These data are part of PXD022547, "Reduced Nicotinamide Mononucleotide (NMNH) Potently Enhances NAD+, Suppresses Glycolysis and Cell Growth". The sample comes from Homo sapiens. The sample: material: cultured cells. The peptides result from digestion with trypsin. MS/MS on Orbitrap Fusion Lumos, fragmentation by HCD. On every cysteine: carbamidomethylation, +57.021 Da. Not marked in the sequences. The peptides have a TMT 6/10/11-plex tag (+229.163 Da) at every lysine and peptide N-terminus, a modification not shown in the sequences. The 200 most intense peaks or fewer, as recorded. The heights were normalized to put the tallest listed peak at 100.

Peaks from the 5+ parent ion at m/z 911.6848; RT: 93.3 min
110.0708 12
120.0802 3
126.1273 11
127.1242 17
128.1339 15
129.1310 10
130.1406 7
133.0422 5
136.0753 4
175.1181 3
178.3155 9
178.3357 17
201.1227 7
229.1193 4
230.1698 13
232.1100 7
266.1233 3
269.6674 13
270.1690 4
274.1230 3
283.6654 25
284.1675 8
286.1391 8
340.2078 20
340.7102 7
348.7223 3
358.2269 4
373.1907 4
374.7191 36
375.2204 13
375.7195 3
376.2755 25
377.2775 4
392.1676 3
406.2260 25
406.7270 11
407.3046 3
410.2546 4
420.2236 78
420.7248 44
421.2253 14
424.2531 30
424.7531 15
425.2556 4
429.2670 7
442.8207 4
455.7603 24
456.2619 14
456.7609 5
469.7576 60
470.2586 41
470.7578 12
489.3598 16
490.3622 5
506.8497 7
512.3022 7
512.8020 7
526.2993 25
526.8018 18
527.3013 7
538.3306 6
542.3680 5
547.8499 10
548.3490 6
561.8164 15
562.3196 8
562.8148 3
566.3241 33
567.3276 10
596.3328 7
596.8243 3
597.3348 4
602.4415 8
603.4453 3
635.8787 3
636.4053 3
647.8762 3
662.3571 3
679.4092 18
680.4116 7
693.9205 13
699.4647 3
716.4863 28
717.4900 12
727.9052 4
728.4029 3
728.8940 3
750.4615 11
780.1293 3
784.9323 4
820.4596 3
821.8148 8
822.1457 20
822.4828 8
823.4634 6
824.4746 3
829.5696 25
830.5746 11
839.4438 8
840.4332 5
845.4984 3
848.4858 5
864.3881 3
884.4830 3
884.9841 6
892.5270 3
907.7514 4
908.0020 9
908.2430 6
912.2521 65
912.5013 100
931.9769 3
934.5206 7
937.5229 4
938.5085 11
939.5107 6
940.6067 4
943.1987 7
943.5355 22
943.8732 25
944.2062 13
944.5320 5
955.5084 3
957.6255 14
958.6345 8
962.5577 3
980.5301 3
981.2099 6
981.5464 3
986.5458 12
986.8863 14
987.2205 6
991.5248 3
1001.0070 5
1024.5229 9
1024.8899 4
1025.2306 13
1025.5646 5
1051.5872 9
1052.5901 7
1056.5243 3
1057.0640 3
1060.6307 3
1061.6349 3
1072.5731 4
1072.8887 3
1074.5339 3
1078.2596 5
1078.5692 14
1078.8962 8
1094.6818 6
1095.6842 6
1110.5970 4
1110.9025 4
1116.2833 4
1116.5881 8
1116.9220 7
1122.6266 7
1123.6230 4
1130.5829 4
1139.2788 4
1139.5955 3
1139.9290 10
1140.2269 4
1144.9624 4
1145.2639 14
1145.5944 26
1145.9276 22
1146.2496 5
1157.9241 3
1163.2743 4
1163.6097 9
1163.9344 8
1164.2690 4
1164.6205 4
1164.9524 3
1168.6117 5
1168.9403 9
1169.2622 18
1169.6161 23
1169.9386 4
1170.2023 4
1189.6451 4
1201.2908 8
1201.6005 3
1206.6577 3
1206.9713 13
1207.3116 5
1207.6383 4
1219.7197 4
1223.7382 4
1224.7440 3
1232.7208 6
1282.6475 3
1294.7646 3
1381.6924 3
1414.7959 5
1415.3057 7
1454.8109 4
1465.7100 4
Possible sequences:
- QAHLCVLASNCDEPMYVKLVEALCAEHQINLIK - confident
PTMs: only the fixed ones
Calculated mass: 4553.3875 Da
Precursor error: +0.0 ppm
Cleavages seen: 21 of 32
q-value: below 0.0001
Taxon: Homo sapiens
Order not fixed by the main ion series: S9-N10, C11-E13, P14-V20, E21-L23
Interpreted peaks: y1 = 376.28, y2 = 489.36, y3 = 602.44, y4 = 716.49, y5 = 829.57, y6 = 957.63, y7 = 1094.68, y7(2+) = 547.85, y8 = 1223.74, y9 = 1294.76, y9(2+) = 647.88, y10 = 1454.81, y10(2+) = 727.91, y13(2+) = 884.48, y20(3+) = 943.20, y26(3+) = 1168.61, b1 = 358.23, b2 = 429.27, b3 = 566.32, b3(2+) = 283.67, b4 = 679.41, b4(2+) = 340.21, b5 = 839.44, b5(2+) = 420.22, b6 = 938.51, b6(2+) = 469.76, b7 = 1051.59, b7(2+) = 526.30, b8 = 1122.63, b8(2+) = 561.82, b10(2+) = 662.36, y4-17 = 699.46, y6-17 = 940.61, b9-18(2+) = 596.33, b9-17(2+) = 596.82, b11-18 = 1465.71, a3 = 538.33, internal-VE-28 = 201.12, internal-VE = 229.12, internal-HQ = 266.12, internal-LC = 274.12, internal-LCV = 373.19, internal-PMYVK = 848.49, imm. H = 110.07, imm. C(cam) = 133.04, imm. Y = 136.08, whole tag = 230.17, tag reporter = 126.13, tag reporter = 127.12, tag reporter = 128.13, tag reporter = 129.13, tag reporter = 130.14, b3(2+)+i = 284.17, b4(2+)+i = 340.71, y1+i = 377.28, b5(2+)+i = 420.72, b5(2+)+2i = 421.23, b6(2+)+i = 470.26, b6(2+)+2i = 470.76, y2+i = 490.36, b7(2+)+i = 526.80, b7(2+)+2i = 527.30, y7(2+)+i = 548.35, b8(2+)+i = 562.32, b3+i = 567.33, y3+i = 603.45, b4+i = 680.41, y4+i = 717.49, y10(2+)+i = 728.40, y5+i = 830.57, y13(2+)+i = 884.98, b6+i = 939.51, y20(3+)+i = 943.54, y20(3+)+2i = 943.87, y20(3+)+3i = 944.21, y6+i = 958.63, b7+i = 1052.59, y7+i = 1095.68, b8+i = 1123.62, y26(3+)+i = 1168.94, y8+i = 1224.74